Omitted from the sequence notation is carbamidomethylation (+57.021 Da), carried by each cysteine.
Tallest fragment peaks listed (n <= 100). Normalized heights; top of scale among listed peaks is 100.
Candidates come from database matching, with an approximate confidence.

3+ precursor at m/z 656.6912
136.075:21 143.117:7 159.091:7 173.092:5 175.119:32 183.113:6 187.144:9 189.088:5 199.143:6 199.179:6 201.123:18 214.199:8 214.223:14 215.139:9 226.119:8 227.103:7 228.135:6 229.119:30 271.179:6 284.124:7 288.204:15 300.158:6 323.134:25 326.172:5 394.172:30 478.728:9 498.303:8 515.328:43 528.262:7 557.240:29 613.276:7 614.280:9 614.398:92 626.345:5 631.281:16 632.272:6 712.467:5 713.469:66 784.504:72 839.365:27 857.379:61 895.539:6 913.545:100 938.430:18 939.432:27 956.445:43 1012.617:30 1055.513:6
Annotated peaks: 175.119 = y1, 288.204 = y2, 515.328 = y4, 614.398 = y5, 713.469 = y6, 784.504 = y7, 913.545 = y8, 1012.617 = y9, 226.119 = b2, 631.281 = b6, 857.379 = b8, 956.445 = b9, 1055.513 = b10, 271.179 = y2-NH3, 498.303 = y4-NH3, 895.539 = y8-H2O, 323.134 = b3-NH3, 394.172 = b4-NH3, 557.240 = b5-NH3, 613.276 = b6-H2O, 839.365 = b8-H2O, 938.430 = b9-H2O, 199.143 = int. VV, 201.123 = int. EV-CO, 227.103 = int. PE, 228.135 = int. NI, 229.119 = int. EV, 284.124 = int. GPE, 326.172 = int. PEV, 136.075 = imm Y
Hits:
  QPNAYGPEVVEAVVNIIR [0.99]
PTMs: none
Molecular formula: C88H142N24O27
Precursor mass error: +2.1 ppm
Matched intensity: 85%
From protein: Uncharacterized protein (DPMN_163179, A0A9D4ERL0)
Location: 29-46
Organism: Dreissena polymorpha

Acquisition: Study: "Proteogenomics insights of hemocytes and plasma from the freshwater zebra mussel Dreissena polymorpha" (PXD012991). The sample was prepared from Dreissena polymorpha. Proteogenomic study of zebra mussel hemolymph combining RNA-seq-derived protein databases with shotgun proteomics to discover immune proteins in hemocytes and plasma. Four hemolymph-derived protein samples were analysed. Protein digestion was performed with trypsin. Mass spectrometer used: Q Exactive.